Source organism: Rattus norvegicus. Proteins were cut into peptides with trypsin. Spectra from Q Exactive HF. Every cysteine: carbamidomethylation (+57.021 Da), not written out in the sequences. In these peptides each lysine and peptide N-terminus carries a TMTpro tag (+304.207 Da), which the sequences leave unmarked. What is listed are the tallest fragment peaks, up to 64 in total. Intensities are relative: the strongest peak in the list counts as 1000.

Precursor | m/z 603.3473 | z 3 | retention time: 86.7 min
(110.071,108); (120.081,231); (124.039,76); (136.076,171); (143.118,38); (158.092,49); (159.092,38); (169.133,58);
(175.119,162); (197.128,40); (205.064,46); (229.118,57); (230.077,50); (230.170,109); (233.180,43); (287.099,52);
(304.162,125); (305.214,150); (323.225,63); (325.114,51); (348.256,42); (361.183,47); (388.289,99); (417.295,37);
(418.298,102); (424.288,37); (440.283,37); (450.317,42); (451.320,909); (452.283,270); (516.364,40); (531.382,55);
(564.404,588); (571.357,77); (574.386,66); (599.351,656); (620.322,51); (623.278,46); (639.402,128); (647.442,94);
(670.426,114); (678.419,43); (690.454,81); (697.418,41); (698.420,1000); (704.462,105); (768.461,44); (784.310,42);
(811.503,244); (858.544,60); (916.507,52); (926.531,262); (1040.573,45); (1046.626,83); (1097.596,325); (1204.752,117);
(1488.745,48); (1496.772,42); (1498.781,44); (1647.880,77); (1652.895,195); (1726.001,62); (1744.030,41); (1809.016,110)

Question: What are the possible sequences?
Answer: FFVLDNGM[Oxidation]LK
Conf.: secure, 99%
Could also be: none close

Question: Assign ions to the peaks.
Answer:
120.081 → imm F
205.064 → internal GM[Oxidation]
229.118 → internal LD
230.077 → internal DN
287.099 → internal DNG
305.214 → cleaved tag
424.288 → a1
451.320 → y1
452.283 → b1
564.404 → y2
571.357 → a2
599.351 → b2
647.442 → y3-CH4SO
670.426 → a3
698.420 → b3
704.462 → y4-CH4SO
768.461 → y4
811.503 → b4
926.531 → b5
1040.573 → b6
1097.596 → b7